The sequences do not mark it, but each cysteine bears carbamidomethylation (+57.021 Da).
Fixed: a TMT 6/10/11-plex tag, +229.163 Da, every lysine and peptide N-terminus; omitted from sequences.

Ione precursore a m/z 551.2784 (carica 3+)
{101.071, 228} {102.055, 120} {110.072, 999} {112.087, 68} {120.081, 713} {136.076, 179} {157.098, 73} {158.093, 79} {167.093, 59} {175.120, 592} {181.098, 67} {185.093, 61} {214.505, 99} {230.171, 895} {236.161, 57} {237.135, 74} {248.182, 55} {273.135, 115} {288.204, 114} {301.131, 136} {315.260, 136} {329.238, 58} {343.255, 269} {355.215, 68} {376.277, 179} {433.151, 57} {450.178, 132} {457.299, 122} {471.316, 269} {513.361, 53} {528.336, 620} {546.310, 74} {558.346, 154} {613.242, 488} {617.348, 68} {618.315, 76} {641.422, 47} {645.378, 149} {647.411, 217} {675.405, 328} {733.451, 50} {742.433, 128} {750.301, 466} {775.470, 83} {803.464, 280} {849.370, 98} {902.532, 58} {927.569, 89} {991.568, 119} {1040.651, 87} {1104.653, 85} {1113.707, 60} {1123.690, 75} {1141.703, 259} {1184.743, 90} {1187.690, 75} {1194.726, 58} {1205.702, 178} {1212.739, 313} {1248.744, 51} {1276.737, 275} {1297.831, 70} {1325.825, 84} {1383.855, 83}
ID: IQGFQVHYCDR
Confidence: 0.99
Mods: only the fixed ones
Bonds covered: 9 of 10
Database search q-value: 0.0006
Species: Homo sapiens
Order not shown by the fragments: C9-D10
Fragment matches: 101.071 imm(Q), 110.072 imm(H), 112.087 imm(R-NH3), 120.081 imm(F), 136.076 imm(Y), 158.093 y1-NH3, 175.120 y1, 230.171 tag ion, 237.135 int VH, 273.135 int HY-CO, 301.131 int HY, 315.260 a1, 343.255 b1, 433.151 y3-NH3, 450.178 y3, 471.316 b2, 528.336 b3, 613.242 y4, 647.411 a4, 675.405 b4, 750.301 y5, 775.470 a5, 803.464 b5, 849.370 y6, 902.532 b6

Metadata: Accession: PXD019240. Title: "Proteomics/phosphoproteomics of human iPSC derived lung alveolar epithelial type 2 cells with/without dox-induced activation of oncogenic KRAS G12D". The sample was taken from Homo sapiens. The sample: strain: iPSC line with NKX2-1 GFP and SFTPC tdTomato reporters; material: iPSC-derived alveolar epithelial type 2 cells; genotype: doxycycline-inducible KRAS G12D in AAVS1; extract: whole proteome; tmt mix: doxycycline vs vehicle. The protein sample was treated with trypsin for digestion. What were the spectra measured on? Q Exactive HF-X. Fragment m/z values are singly charged equivalents where a charge could be assigned, and as recorded otherwise.